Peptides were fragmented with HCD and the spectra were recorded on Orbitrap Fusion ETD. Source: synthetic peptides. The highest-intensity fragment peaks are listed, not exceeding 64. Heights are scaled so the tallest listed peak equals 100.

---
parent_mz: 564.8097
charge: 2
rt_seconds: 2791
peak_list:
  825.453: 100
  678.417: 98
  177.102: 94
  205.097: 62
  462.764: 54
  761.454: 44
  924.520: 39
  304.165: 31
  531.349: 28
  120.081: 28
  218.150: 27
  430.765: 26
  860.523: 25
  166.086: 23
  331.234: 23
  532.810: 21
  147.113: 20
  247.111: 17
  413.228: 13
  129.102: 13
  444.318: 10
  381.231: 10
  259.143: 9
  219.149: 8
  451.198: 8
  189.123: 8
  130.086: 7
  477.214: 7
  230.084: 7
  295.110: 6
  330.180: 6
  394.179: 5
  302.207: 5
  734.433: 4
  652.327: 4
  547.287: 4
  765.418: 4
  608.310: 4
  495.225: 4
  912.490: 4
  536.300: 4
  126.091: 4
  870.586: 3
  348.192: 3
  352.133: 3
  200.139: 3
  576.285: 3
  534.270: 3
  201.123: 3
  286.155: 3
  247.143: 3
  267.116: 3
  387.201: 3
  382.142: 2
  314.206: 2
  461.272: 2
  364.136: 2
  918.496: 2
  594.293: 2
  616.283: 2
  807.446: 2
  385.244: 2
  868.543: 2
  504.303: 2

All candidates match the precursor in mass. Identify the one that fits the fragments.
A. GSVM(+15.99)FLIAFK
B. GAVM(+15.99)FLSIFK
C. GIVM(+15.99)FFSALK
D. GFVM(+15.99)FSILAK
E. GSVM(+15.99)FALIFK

Candidate D. Matched b and y ions by option: 2 for A, 2 for B, 3 for C, 14 for D and 2 for E.

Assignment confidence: 99%
Peak identities: 120.081 = imm(F), 129.102 = y1-18, 130.086 = y1-17, 147.113 = y1, 177.102 = a2, 200.139 = y2-18, 201.123 = y2-17, 205.097 = b2, 218.150 = y2, 219.149 = int FV-28, 247.111 = int VM(+15.99), 247.143 = int FV, 267.116 = int M(+15.99)F-28, 286.155 = b3-18, 295.110 = int M(+15.99)F, 304.165 = b3, 314.206 = y3-17, 330.180 = int FSI-18, 331.234 = y3, 348.192 = int FSI, 364.136 = int M(+15.99)FS-18, 381.231 = y7-64^2+, 382.142 = int M(+15.99)FS, 385.244 = int SILA, 387.201 = b4-64, 394.179 = int FVM(+15.99), 413.228 = y7^2+, 430.765 = y8-64^2+, 444.318 = y4, 451.198 = b4, 461.272 = int FSIL, 462.764 = y8^2+, 495.225 = int M(+15.99)FSI, 504.303 = y9-64^2+, 531.349 = y5, 532.810 = prec-64^2+, 534.270 = b5-64, 536.300 = y9^2+, 678.417 = y6, 761.454 = y7-64, 807.446 = y7-18, 825.453 = y7, 860.523 = y8-64, 918.496 = b9-64, 924.520 = y8